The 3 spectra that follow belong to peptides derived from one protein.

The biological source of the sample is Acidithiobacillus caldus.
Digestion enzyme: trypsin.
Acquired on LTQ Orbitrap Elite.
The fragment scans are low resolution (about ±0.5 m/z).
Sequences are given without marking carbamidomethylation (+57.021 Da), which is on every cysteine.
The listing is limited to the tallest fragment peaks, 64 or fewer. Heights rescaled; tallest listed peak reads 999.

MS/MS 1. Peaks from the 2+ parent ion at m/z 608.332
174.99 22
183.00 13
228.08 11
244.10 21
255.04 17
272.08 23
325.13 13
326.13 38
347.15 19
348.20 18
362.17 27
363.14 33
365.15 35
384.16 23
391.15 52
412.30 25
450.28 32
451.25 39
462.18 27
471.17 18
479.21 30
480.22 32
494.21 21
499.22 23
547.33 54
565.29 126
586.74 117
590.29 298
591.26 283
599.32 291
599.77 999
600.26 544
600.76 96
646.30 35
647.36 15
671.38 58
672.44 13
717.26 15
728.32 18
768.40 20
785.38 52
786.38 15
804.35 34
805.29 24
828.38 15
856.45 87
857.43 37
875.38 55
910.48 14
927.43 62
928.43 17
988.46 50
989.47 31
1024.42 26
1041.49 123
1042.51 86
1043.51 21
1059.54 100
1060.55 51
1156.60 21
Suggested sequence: RALASATGGAANR - 0.99
Assigned peaks: 174.99 -> y1, 646.30 -> y7, 804.35 -> y9, 875.38 -> y10, 988.46 -> y11, 1059.54 -> y12, 228.08 -> b2, 412.30 -> b4, 499.22 -> b5, 671.38 -> b7, 728.32 -> b8, 785.38 -> b9, 856.45 -> b10, 927.43 -> b11, 1041.49 -> b12, 272.08 -> y2-17, 768.40 -> b9-17, 910.48 -> b11-17, 1024.42 -> b12-17, 599.77 -> precursor-18(2+), 600.26 -> precursor-17(2+), 647.36 -> y7 13C, 672.44 -> b7 13C, 928.43 -> b11 13C, 989.47 -> y11 13C, 1060.55 -> y12 13C

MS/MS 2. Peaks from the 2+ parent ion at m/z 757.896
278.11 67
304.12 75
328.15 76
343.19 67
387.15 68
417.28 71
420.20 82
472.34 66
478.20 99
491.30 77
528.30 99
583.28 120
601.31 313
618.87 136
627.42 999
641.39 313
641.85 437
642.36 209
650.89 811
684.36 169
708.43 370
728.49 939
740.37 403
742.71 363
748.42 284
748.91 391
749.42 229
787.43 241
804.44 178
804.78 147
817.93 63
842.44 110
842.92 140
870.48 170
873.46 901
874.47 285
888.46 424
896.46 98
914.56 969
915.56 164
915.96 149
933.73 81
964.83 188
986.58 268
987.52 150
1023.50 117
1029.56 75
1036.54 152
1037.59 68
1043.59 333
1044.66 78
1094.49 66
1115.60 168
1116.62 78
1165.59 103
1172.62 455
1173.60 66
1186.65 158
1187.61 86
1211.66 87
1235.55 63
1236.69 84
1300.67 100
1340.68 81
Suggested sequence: TLQEEWTPLLER - 0.99
Assigned peaks: 304.12 -> y2, 417.28 -> y3, 627.42 -> y5, 728.49 -> y6, 914.56 -> y7, 1043.59 -> y8, 1172.62 -> y9, 1300.67 -> y10, 650.89 -> y10(2+), 343.19 -> b3, 472.34 -> b4, 601.31 -> b5, 787.43 -> b6, 888.46 -> b7, 1211.66 -> b10, 1340.68 -> b11, 896.46 -> y7-18, 583.28 -> b5-18, 870.48 -> b7-18, 748.91 -> precursor-18(2+), 915.56 -> y7 13C, 1044.66 -> y8 13C, 1173.60 -> y9 13C

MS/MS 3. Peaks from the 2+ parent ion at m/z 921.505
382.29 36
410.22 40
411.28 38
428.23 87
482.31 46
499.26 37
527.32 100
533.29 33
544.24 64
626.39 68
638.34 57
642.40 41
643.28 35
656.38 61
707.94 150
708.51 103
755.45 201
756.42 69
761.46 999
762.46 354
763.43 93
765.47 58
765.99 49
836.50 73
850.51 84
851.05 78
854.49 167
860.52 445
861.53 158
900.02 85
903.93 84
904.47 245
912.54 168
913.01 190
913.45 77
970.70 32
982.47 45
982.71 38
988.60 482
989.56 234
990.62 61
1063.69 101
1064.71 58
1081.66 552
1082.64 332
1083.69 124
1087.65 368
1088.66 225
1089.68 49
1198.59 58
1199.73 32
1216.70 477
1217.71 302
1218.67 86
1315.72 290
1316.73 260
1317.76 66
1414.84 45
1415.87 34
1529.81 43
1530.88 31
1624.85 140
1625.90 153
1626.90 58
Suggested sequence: AAGLDVVEVKVPMSIDAK - 0.99
Assigned peaks: 533.29 -> y5, 761.46 -> y7, 860.52 -> y8, 988.60 -> y9, 1087.65 -> y10, 1216.70 -> y11, 1315.72 -> y12, 1414.84 -> y13, 707.94 -> y13(2+), 1529.81 -> y14, 765.47 -> y14(2+), 850.51 -> y16(2+), 428.23 -> b5, 527.32 -> b6, 626.39 -> b7, 755.45 -> b8, 854.49 -> b9, 982.47 -> b10, 1081.66 -> b11, 1624.85 -> b16, 970.70 -> y9-18, 1198.59 -> y11-18, 1625.90 -> y15-17, 410.22 -> b5-18, 836.50 -> b9-18, 1063.69 -> b11-18, 499.26 -> a6, 912.54 -> precursor-18(2+), 756.42 -> b8 13C, 762.46 -> y7 13C, 861.53 -> y8 13C, 989.56 -> y9 13C, 1082.64 -> b11 13C, 1088.66 -> y10 13C, 1217.71 -> y11 13C, 1316.73 -> y12 13C, 1415.87 -> y13 13C, 1530.88 -> y14 13C, 1626.90 -> y15-17 13C

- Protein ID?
  Pyruvate dehydrogenase (BAE27_12445, A0A1E7YKI3).

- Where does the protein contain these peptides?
  RALASATGGAANR (217-229), TLQEEWTPLLER (430-441), AAGLDVVEVKVPMSIDAK (907-924).

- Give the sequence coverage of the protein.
  Coverage: 43 of 1009 residues, 4%.